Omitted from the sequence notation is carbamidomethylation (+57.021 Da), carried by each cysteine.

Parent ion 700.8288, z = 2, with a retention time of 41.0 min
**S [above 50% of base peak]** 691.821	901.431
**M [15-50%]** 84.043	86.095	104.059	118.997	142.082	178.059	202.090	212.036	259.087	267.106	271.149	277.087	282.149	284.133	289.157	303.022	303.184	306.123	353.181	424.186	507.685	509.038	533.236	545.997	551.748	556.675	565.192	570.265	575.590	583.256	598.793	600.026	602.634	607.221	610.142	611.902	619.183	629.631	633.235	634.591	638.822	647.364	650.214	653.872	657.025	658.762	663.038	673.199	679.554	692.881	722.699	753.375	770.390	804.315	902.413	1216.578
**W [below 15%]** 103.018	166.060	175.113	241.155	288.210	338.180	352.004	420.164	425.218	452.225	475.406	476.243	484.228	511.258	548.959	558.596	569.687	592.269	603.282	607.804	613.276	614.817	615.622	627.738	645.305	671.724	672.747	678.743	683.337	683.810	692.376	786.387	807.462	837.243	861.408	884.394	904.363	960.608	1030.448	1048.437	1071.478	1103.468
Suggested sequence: EGIAEMSIEHER
P(correct): 98%
Competing matches: none
Mods: none
Theoretical neutral mass: 1399.6402 Da
Error: +2.0 ppm
Bond coverage: 6 of 11
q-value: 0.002
Marked peaks: [(86.095, "immonium L/I"), (282.149, "b_3-H2O"), (353.181, "b_4-H2O"), (424.186, "y_3-NH3"), (570.265, "y_4"), (598.793, "y_10-H2O++"), (607.804, "y_10++"), (613.276, "b_6-H2O"), (683.337, "y_5"), (691.821, "parent-H2O++"), (770.390, "y_6"), (884.394, "y_7-NH3"), (901.431, "y_7"), (1030.448, "y_8")]

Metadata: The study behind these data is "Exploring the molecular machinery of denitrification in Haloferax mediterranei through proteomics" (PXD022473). The sample was obtained from Haloferax mediterranei ATCC 33500. Recorded for this sample: strain: R-4 (ATCC 33500); material: membrane fraction (detergent micelles); genotype: wild type; treatment: anaerobic with 50 mM nitrate (denitrifying); time: 6 days anaerobic incubation; medium: 20% salt water with 0.5% yeast extract; extract: Triton X-100 solubilised membrane proteins; method: reversed-phase peptide LC, positive ESI QTOF, Auto MS/MS. Digestion of the proteins employed trypsin. Method used for fragmentation: CID.